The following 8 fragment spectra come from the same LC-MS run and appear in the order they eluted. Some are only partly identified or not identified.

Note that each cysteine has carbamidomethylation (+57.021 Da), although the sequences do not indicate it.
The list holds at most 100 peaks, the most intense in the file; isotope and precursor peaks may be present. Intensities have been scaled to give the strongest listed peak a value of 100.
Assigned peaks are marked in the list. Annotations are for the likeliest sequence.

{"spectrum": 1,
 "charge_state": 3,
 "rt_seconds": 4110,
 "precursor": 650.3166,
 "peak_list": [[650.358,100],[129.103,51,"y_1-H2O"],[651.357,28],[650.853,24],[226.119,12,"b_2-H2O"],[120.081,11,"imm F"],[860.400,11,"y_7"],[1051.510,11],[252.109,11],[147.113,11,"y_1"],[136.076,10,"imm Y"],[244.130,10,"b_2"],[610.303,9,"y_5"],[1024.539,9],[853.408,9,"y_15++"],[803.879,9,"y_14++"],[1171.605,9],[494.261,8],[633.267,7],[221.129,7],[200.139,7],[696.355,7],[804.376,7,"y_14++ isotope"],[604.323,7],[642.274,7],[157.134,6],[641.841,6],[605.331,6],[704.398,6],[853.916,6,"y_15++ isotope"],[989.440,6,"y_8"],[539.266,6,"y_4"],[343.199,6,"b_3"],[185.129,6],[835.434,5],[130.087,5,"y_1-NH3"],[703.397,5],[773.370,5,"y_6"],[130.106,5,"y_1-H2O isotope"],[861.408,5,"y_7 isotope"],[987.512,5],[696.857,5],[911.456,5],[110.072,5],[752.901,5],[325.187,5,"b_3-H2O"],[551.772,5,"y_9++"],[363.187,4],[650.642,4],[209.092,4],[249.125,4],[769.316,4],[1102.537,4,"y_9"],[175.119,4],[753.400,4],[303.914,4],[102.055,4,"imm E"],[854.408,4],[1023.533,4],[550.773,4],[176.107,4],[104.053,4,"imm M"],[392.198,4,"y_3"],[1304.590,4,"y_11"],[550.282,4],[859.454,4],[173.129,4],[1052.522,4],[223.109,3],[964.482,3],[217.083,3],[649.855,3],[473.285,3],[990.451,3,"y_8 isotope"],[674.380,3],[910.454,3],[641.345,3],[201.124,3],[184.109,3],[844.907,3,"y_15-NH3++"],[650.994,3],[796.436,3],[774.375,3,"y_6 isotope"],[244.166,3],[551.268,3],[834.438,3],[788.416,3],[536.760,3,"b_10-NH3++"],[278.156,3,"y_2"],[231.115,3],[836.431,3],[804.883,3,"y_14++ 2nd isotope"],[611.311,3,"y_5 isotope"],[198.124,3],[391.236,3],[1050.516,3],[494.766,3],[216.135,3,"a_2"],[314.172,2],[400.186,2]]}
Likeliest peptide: DKVSSKN[+0.9840]SLESYAFNMK (very strong)
Precursor mass error: +1.6 ppm
Explained intensity: 36%
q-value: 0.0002
Measured neutral mass: 1947.928 Da
Order taken from the database: D1-K2, S4-K6, N7-S8

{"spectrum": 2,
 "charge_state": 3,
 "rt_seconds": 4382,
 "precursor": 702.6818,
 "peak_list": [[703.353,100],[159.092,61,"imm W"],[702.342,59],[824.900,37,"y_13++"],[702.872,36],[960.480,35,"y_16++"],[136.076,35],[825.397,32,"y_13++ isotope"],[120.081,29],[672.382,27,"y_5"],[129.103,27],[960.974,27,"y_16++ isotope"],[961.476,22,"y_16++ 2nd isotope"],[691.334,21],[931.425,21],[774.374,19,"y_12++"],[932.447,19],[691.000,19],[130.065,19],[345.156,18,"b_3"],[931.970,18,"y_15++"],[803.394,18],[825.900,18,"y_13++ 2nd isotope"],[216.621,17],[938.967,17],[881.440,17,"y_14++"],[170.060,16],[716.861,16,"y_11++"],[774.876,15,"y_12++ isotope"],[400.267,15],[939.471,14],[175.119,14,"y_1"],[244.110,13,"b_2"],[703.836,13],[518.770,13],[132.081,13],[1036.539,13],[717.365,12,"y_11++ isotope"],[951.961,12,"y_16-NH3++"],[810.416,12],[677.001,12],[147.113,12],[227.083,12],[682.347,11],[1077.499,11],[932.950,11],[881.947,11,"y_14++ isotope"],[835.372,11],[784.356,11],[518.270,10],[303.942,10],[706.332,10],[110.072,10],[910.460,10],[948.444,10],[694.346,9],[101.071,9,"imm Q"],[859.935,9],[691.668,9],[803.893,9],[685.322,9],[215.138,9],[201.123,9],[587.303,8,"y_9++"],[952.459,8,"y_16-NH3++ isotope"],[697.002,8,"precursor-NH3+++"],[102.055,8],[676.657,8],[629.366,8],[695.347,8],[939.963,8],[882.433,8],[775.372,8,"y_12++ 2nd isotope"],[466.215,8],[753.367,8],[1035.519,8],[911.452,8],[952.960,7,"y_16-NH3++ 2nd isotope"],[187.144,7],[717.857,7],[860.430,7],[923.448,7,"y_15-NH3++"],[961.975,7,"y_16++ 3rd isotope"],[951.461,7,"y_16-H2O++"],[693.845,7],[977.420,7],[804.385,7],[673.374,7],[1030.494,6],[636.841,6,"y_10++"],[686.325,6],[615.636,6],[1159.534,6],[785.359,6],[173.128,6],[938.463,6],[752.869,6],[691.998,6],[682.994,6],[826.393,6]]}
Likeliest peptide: WGTLTDCVVMRDPQTK[+43.0058]R (strong)
Precursor mass error: +4.2 ppm
Explained intensity: 34%
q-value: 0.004
Measured neutral mass: 2105.024 Da
Order taken from the database: V9-D12, P13-K16

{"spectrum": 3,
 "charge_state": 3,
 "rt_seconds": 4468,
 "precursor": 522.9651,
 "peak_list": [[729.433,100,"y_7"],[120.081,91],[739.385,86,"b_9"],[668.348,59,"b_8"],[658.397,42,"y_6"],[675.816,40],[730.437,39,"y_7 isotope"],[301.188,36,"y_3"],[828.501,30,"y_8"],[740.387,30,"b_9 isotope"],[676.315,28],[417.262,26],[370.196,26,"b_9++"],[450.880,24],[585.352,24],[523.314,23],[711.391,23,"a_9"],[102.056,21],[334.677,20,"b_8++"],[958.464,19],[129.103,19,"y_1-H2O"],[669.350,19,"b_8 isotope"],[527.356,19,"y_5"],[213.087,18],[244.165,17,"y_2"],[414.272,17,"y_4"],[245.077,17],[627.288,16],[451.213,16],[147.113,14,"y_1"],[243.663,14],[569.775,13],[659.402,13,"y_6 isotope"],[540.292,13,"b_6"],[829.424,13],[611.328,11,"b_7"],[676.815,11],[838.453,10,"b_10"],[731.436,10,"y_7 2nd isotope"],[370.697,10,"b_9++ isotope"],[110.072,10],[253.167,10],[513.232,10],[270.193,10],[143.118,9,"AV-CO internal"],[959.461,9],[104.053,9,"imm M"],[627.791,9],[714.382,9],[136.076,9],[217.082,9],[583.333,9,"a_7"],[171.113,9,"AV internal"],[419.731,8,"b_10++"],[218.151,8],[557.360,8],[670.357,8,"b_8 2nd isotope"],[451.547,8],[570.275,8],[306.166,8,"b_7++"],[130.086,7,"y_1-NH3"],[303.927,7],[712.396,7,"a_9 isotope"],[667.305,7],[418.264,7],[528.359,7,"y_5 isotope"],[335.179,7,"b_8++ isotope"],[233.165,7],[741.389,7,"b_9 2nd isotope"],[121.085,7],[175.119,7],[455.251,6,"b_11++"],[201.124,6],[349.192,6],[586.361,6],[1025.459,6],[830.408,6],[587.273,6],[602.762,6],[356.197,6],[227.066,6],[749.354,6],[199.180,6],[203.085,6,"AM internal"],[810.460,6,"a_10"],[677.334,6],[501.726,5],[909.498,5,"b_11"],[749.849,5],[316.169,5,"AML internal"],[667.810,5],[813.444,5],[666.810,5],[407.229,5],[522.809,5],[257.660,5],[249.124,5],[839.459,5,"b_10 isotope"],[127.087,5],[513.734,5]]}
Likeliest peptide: ARPTGGAGAVAMLIGPK (very strong)
Precursor mass error: +1.5 ppm
Explained intensity: 53%
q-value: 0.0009
Measured neutral mass: 1565.873 Da
Specificity: one end was not made by the enzyme
Order taken from the database: A1-G6

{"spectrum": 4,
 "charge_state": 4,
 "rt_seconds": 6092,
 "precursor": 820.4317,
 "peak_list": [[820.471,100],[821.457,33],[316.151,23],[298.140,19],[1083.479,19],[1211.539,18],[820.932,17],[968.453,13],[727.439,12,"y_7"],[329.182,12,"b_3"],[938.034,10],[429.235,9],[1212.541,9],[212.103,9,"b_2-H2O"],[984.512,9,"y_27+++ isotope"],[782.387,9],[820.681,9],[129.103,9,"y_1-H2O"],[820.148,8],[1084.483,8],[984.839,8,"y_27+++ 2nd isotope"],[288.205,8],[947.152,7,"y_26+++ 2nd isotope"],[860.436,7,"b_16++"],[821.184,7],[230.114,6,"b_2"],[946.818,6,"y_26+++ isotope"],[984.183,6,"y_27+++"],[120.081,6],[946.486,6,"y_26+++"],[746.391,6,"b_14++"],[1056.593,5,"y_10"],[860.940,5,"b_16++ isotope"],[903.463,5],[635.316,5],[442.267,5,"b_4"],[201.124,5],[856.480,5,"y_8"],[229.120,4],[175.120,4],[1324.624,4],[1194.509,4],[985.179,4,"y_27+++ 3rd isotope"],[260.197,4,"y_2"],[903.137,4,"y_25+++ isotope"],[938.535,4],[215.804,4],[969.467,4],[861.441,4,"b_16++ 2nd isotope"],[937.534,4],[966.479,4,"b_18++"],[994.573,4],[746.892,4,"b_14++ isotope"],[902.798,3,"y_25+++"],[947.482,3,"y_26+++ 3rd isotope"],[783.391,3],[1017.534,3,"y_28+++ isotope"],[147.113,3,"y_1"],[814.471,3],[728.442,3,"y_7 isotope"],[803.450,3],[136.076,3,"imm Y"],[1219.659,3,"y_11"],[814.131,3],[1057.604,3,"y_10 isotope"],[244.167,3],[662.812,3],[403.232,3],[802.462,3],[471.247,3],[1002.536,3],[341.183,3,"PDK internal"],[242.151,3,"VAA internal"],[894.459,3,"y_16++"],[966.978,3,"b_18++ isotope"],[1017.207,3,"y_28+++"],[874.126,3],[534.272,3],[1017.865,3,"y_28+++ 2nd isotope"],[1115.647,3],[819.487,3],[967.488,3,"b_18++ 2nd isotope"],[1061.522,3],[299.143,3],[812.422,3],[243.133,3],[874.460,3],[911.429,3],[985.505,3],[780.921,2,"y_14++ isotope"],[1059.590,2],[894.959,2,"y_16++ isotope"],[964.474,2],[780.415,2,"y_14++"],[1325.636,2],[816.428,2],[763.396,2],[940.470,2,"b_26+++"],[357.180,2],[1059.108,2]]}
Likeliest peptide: [+43.0058]-SVVLMSHLGRPDGVPMPDKYSLEPVAAELK (strong)
Precursor mass error: +4.2 ppm
Explained intensity: 31%
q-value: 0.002
Measured neutral mass: 3277.698 Da
Order taken from the database: S1-V2, S6-V14, P15-M16, P17-D18, S21-L22, P24-A26, A27-E28

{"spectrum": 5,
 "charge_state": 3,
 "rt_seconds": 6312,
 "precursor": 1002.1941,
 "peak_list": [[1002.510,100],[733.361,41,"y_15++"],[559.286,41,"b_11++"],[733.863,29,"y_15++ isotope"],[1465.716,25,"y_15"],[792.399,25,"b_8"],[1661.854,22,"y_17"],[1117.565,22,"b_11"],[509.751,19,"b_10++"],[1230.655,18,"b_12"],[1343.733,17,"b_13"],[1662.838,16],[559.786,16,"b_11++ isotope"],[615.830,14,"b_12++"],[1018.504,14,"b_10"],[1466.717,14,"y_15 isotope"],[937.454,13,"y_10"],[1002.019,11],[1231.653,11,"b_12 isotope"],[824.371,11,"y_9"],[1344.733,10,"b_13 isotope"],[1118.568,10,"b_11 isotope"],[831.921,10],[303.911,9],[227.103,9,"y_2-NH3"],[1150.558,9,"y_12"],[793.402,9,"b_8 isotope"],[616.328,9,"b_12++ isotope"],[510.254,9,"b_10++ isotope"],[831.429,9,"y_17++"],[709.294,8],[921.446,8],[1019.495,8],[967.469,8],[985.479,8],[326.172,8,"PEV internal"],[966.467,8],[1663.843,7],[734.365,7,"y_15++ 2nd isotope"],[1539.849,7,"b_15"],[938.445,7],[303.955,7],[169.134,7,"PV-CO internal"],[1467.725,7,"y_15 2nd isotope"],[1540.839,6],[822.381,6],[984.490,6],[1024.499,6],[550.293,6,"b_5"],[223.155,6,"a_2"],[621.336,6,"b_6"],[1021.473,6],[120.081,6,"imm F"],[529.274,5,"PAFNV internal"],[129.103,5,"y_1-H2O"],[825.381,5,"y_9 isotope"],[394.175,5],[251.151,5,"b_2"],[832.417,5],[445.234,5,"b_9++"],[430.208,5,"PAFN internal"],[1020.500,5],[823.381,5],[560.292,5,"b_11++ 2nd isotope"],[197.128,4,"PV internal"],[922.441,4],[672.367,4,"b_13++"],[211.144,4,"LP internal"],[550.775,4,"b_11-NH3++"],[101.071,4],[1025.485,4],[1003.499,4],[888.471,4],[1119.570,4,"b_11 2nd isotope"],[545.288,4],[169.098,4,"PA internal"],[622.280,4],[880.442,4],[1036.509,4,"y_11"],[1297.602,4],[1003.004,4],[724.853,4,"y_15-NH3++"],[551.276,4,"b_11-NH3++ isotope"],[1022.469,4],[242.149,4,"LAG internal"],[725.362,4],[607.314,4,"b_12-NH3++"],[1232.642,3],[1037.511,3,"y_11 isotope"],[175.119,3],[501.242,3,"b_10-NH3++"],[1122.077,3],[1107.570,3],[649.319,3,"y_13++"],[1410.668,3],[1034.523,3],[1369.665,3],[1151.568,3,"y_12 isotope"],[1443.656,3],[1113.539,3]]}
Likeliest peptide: HIADLAGNPEVILPVPAFNVINGGSHAGN[-17.0265]K (weak) / HIADLAGNPEVILPVPAFNVIN[-17.0265]GGSHAGNK (very weak)
The doubt is over which residue is modified.
Measured neutral mass: 3003.560 Da

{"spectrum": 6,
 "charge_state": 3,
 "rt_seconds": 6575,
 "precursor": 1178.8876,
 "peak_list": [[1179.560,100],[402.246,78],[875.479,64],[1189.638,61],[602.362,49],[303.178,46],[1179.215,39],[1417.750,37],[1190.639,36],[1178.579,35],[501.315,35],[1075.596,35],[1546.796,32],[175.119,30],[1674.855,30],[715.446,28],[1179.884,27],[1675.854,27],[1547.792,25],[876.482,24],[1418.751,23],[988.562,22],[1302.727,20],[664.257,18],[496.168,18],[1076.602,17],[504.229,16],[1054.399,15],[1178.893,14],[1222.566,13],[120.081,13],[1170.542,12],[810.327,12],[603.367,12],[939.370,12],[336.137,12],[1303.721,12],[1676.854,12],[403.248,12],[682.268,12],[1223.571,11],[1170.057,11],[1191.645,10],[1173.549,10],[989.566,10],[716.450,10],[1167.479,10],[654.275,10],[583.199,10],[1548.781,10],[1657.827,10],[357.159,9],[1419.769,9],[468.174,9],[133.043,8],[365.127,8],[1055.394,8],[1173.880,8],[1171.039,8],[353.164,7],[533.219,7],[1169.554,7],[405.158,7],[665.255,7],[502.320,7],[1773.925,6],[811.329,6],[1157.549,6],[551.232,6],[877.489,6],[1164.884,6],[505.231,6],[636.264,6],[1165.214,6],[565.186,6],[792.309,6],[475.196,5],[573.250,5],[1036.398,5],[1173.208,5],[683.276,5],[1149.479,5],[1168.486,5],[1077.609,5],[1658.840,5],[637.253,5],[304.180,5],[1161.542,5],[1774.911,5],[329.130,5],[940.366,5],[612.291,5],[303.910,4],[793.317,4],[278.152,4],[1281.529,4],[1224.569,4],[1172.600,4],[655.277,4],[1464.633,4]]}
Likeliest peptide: no peptide assigned
Measured neutral mass: 3533.641 Da

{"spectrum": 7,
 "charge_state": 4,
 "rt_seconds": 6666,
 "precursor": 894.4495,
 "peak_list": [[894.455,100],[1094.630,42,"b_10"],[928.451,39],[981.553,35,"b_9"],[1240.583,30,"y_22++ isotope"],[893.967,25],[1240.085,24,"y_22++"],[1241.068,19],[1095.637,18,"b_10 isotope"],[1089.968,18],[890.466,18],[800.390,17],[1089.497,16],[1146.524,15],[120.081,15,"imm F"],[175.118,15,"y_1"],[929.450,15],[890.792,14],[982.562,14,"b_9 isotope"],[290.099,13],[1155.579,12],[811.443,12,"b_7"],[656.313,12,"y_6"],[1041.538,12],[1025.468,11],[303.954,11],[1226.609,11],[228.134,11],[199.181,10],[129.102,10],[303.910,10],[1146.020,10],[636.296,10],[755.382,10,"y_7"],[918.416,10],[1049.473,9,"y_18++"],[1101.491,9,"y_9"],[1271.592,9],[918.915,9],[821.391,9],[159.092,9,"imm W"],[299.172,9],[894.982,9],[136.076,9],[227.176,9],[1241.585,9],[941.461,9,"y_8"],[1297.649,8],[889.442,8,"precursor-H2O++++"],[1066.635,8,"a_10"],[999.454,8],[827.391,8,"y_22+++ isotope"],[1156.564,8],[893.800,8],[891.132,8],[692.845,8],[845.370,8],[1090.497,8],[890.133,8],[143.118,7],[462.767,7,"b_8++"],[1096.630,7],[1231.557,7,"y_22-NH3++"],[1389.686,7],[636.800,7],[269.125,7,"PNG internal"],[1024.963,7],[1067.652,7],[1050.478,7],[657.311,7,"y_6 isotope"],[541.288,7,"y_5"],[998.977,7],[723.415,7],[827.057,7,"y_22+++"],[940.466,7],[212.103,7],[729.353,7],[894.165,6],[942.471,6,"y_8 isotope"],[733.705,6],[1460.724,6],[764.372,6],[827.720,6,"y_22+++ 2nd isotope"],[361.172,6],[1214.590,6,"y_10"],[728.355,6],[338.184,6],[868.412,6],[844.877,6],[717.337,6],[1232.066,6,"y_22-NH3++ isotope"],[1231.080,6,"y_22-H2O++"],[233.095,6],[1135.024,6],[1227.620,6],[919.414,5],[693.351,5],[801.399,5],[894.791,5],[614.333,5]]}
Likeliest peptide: RILAQDNLGLPNGLTFDAFSSQLCWVDAGTHR via the M+2 peak (moderate) / RILAQDNLGLPN[+0.9840]GLTFDAFSSQLCWVDAGTHR via the M+1 peak (very weak) / RILAQDNLGLPNGLTFDAFSSQ[+0.9840]LCWVDAGTHR via the M+1 peak (very weak)
Deamidation and a 13C precursor both add about 1 Da.
Measured neutral mass: 3573.769 Da (M+2 peak)

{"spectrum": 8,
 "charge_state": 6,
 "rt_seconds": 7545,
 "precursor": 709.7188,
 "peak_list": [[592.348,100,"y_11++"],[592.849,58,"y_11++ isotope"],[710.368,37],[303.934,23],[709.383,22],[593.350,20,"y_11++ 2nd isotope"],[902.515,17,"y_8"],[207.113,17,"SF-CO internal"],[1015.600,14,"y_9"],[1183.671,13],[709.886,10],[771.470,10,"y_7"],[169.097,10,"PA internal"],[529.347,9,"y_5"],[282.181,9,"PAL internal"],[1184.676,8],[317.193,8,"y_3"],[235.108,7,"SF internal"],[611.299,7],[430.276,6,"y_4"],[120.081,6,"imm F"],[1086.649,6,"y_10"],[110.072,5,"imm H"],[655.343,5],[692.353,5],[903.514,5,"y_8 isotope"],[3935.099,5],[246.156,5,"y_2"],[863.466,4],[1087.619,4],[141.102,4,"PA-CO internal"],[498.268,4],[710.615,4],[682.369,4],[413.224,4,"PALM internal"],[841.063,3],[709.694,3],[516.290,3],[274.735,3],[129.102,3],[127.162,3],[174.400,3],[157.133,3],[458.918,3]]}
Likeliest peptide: LQLALDVEHLGEQIQRM[+15.9949]GLQTSDIKSFPALMELVLAAR via the M+3 peak (weak)
Measured neutral mass: 4252.269 Da (M+3 peak)

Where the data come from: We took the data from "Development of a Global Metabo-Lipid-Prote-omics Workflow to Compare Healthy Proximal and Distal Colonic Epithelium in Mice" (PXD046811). Taxonomy: Mus musculus. Recorded for this sample: genotype: wild type; health: healthy. Protein digestion was performed with trypsin. Spectra were recorded on Q Exactive HF-X using HCD fragmentation.